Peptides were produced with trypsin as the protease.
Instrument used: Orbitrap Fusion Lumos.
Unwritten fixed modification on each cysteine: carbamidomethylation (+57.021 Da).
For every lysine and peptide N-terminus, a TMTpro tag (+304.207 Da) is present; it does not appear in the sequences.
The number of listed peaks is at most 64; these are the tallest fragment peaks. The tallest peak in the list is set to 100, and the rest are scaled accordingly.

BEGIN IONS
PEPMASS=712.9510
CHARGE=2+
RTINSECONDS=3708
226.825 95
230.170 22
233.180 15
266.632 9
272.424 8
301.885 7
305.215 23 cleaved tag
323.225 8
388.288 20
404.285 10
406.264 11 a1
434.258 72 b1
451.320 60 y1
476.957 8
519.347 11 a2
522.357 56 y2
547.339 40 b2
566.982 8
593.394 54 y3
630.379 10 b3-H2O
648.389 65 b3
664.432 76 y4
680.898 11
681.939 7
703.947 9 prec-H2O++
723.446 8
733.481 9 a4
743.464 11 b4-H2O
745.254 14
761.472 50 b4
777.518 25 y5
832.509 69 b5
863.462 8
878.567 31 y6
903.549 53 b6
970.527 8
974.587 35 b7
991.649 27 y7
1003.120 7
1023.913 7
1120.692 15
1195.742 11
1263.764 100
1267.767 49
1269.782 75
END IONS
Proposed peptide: EITIAAAK
Confidence: firm
Other contenders: none in contention
PTMs: only the fixed ones; Monoisotopic mass: 1423.8896 Da; Intensity explained: 60%; Bond coverage: 7 of 7; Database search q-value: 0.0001; Observed mass: 1423.887 Da; Residues whose order the peaks leave open: none